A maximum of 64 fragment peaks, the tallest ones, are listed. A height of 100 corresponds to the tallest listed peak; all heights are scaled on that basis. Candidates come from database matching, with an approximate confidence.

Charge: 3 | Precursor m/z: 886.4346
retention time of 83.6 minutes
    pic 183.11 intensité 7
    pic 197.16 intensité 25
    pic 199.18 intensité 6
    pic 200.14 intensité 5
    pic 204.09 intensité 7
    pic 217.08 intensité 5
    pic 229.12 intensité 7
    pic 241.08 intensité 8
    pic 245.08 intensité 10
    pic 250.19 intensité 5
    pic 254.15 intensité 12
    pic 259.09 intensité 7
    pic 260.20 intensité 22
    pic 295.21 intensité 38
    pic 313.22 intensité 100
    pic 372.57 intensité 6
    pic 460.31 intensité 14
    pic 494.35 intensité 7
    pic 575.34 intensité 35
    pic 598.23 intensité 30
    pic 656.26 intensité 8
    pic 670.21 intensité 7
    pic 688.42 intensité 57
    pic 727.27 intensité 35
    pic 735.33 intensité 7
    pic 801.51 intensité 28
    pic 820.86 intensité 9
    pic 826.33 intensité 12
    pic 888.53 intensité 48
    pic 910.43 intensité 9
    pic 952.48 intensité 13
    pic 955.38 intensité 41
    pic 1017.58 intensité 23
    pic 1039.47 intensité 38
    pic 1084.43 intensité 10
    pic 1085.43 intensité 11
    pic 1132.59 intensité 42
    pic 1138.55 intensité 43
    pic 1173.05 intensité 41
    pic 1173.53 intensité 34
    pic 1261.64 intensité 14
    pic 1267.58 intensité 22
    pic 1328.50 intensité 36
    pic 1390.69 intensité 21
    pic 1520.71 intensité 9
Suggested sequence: KAIPPGC(pam)GDEVEEEDESILDTVIK (0.99)
PTMs: propionamide on C7 | Calculated mass: 2656.2789 Da | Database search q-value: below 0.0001 | Precursor neutral mass: 2656.282 Da | Order not shown by the fragments: K1-A2, P4-D9, T21-V22, I23-K24
Labelled peaks: {"y2": 260.20, "y4": 460.31, "y5": 575.34, "y6": 688.42, "y7": 801.51, "y8": 888.53, "y9": 1017.58, "y10": 1132.59, "y11": 1261.64, "y12": 1390.69, "y21++": 1173.05, "b2": 200.14, "b3": 313.22, "b9": 910.43, "b10": 1039.47, "b11": 1138.55, "b12": 1267.58, "b15++": 820.86, "b2-NH3": 183.11, "b3-H2O": 295.21, "int(ES)": 217.08, "int(EV)": 229.12, "int(EE-H2O)": 241.08, "int(DE)": 245.08, "int(EE)": 259.09, "int(PPGC(pam)GD)": 598.23}

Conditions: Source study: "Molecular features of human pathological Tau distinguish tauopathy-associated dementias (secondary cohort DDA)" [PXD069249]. Organism of origin: Homo sapiens. Brain homogenised, sarkosyl-insoluble fraction isolated, FASP digestion with trypsin, C18 desalting; nanoLC (120 min gradient, C18) on Q Exactive, label-free DDA with HCD. Conditions of this sample: material: brain tissue, Brodmann area 39; extract: sarkosyl-insoluble fraction; clinical group: Pick's disease. Digestion was done with trypsin. Mass spectrometer Q Exactive HF, fragmentation HCD.